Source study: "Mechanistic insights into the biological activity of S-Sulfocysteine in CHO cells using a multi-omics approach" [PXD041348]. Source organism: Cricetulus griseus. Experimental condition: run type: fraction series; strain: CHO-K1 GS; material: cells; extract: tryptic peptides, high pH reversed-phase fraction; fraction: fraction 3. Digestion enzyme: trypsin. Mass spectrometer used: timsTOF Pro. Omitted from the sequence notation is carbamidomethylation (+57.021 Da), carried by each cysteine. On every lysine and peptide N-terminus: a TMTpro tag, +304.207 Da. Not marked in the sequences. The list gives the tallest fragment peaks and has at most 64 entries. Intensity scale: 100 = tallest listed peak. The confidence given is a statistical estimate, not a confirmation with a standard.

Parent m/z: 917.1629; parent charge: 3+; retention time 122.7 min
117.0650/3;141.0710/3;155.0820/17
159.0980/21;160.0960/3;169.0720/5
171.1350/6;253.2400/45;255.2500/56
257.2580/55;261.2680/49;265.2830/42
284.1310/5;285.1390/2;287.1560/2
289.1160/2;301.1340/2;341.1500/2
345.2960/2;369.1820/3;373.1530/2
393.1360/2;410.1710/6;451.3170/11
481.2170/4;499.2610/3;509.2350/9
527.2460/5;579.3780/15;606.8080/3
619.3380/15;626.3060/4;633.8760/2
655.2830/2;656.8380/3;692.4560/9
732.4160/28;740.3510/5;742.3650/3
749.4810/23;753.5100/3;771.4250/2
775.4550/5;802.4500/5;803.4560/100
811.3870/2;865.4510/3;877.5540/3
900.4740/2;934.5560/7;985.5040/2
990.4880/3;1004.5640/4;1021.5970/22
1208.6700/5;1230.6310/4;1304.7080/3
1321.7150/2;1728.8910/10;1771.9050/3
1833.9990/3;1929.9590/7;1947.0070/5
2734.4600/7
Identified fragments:
- 451.3170: y1
- 579.3780: y2
- 692.4560: y3
- 749.4810: y4
- 877.5540: y5
- 934.5560: y6
- 1021.5970: y7
- 1321.7150: y9
- 1947.0070: y16
- 619.3380: b4
- 732.4160: b5
- 803.4560: b6
- 1230.6310: b11
- 1728.8910: b15
- 1004.5640: y7-NH3
- 1304.7080: y9-NH3
- 527.2460: internal PGEGSV
Putative peptide: ADGALAPGEGSVVNWSGQGLQK [very strong]
PTMs: only the fixed ones
Formula: C108[13C]14H195N29[15N]4O38
Monoisotopic mass: 2748.4692 Da
Intensity explained: 38%
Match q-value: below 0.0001
Source protein: Centrosomal protein of 97 kDa (Cep97, G3HSH5)
Order not fixed by the main ion series: A1-A4, P7-S11, N14-W15